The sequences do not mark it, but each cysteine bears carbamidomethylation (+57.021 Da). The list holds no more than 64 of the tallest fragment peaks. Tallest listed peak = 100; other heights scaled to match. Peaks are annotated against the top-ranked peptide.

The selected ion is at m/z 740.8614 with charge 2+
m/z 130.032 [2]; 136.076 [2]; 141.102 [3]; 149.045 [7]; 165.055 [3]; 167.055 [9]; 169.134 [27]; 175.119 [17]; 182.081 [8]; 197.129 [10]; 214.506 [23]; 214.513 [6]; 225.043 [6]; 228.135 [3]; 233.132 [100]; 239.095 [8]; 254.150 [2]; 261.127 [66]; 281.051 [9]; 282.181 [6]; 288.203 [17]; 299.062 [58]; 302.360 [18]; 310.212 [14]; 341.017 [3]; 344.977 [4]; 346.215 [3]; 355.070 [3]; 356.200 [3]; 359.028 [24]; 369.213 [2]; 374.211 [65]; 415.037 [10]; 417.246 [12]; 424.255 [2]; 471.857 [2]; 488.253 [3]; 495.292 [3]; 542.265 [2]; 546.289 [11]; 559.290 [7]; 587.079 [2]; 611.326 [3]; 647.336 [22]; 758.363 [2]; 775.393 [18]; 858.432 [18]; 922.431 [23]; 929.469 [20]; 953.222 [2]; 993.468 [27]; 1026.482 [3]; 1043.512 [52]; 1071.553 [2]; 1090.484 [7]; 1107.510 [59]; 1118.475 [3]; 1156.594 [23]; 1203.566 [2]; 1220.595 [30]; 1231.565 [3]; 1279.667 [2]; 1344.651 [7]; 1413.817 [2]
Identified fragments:
m/z 175.12: y1
m/z 197.13: b2-CH4SO
m/z 228.14: internal IN
m/z 233.13: a2
m/z 261.13: b2
m/z 288.20: y2
m/z 310.21: b3-CH4SO
m/z 346.22: a3
m/z 356.20: b3-H2O
m/z 374.21: b3
m/z 417.25: y3
m/z 424.26: b4-CH4SO
m/z 488.25: b4
m/z 495.29: b5-CH4SO
m/z 542.27: b5-NH3
m/z 546.29: y4
m/z 559.29: b5
m/z 647.34: y5
m/z 758.36: y6-NH3
m/z 775.39: y6
m/z 858.43: y7-CH4SO
m/z 922.43: y7
m/z 929.47: y8-CH4SO
m/z 993.47: y8
m/z 1043.51: y9-CH4SO
m/z 1090.48: y9-NH3
m/z 1107.51: y9
m/z 1156.59: y10-CH4SO
m/z 1203.57: y10-NH3
m/z 1220.60: y10
Best match: M(+15.99)LINAM(+15.99)QTEEIR, 0.99
PTMs: oxidation on M1 and oxidation on M6; Molecular formula: C60H105N17O22S2; Calculated mass: 1479.7062 Da; Bond coverage: 10 of 11; Neutral mass: 1479.708 Da; Residues the ladder does not order: M1-L2

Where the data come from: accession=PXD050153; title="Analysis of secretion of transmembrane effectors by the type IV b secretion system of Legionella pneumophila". The sample was obtained from Legionella pneumophila. The enzyme used for digestion was trypsin. The spectra come from Q Exactive, and fragmentation was by HCD.